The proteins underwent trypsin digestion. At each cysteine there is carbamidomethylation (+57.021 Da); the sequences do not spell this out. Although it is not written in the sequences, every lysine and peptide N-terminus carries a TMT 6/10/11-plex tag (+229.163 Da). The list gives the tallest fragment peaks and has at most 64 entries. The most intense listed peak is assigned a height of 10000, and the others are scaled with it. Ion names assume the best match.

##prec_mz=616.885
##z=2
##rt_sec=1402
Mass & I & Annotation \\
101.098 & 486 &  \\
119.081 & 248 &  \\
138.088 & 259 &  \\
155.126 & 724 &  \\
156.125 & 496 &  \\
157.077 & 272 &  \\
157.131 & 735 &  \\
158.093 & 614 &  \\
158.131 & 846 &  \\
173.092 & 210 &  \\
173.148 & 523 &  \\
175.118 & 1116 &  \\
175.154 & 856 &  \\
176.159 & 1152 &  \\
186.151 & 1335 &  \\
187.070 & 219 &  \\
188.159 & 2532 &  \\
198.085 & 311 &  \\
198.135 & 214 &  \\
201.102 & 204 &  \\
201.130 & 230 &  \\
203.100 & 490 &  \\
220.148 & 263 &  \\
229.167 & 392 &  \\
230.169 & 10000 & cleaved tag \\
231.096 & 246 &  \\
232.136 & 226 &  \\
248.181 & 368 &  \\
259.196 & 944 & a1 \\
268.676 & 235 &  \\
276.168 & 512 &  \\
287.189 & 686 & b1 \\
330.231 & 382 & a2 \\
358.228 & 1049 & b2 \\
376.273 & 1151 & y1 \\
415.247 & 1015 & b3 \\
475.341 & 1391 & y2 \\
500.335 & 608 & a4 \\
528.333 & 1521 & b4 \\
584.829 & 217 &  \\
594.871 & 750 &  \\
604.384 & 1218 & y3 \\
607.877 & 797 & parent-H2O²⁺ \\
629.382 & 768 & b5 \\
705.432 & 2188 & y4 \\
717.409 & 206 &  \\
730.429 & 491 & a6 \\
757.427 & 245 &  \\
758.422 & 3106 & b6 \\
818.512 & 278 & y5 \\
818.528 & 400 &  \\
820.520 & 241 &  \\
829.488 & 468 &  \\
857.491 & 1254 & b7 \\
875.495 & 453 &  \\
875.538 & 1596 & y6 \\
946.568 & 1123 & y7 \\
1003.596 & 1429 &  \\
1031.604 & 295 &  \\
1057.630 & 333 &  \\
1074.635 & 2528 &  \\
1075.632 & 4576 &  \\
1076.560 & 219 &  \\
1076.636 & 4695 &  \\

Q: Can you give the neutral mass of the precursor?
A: A neutral mass of 1231.755 Da follows from (m/z − 1.00728) × 2.

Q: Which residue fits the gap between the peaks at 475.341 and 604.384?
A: The separation is 129.043, consistent with glutamate (E) at residue mass 129.043.

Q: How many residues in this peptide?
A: 8 residues long.

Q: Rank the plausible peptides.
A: GAGITEVK (0.99)

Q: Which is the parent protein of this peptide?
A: Serine/threonine-protein phosphatase (HaLaN_06933, A0A699YUQ8, Haematococcus lacustris), residues 388 to 395.